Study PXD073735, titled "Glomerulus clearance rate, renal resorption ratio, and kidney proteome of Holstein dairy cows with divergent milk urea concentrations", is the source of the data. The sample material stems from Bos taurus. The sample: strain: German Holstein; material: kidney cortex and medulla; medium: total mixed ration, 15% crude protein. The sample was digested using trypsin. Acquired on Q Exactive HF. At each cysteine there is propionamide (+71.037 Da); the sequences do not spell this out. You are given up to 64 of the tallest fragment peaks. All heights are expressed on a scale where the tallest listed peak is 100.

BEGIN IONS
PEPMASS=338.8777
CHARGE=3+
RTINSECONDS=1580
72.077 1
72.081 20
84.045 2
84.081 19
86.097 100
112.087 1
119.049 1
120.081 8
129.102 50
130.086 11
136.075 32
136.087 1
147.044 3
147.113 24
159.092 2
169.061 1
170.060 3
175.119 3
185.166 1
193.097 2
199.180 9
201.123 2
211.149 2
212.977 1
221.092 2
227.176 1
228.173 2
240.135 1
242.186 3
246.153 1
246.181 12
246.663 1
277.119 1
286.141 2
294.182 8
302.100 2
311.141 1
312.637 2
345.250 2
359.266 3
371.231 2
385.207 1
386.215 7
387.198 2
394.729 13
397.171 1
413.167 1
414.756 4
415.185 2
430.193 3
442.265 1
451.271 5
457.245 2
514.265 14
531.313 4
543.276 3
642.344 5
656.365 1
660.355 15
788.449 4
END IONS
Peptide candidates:
1. LIKEGDIVK (prob. 0.50)
2. ILKEGDLVK (prob. 0.50)
Measured neutral mass: 1013.611 Da
Ions assigned (best match):
mz,ion
86.097,L/I immonium
129.102,y1-H2O
147.113,y1
72.081,V immonium
84.081,K-NH3 immonium
660.355,y6
394.729,y7^2+
246.181,y2
130.086,y1-NH3
199.180,a2
386.215,y7-NH3^2+
451.271,y8^2+
642.344,y6-H2O
788.449,y7
531.313,y5
430.193,internal KEGD
359.266,y3
242.186,internal IK
371.231,internal IKE
84.045,E-H2O immonium
286.141,internal GDI
415.185,internal EGDI
302.100,internal EGD
228.173,y2-H2O
656.365,b6
227.176,b2
442.265,y8-H2O^2+
385.207,internal GDIV